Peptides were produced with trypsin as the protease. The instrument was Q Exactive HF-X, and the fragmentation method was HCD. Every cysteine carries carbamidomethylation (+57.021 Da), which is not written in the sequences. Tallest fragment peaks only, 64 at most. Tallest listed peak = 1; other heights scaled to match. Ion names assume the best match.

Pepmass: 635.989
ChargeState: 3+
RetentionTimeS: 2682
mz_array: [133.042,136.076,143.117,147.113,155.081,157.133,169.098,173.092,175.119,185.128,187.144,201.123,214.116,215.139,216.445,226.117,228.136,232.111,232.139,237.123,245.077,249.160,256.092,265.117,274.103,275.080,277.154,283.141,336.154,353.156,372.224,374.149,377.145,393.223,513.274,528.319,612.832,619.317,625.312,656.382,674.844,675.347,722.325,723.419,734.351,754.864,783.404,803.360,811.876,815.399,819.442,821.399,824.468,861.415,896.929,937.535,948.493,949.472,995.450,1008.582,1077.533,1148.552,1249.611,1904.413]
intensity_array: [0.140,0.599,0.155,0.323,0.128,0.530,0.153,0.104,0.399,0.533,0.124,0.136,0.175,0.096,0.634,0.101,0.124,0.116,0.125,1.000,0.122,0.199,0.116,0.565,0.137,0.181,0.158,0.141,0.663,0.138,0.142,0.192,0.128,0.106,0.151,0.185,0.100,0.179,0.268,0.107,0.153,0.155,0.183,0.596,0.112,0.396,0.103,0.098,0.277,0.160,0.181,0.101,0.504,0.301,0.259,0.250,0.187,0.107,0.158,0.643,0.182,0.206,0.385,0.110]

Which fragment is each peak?
147.11 y1+; 372.22 y3+; 528.32 y4+; 656.38 y5+; 819.44 y6+; 948.49 y7+; 1077.53 y8+; 1148.55 y9+; 1249.61 y10+; 625.31 y10++; 674.84 y11++; 754.86 y12++; 811.88 y13++; 861.42 y14++; 896.93 y15++; 185.13 b2+; 803.36 y13-NH3++; 157.13 a2+; 374.15 int. VNC; 133.04 immonium C(cam); 136.08 immonium Y; 675.35 y11++ 13C

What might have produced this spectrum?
{"LAVNCVTAEEYQRPQK": "almost certain, 99%"}

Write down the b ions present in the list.
b2.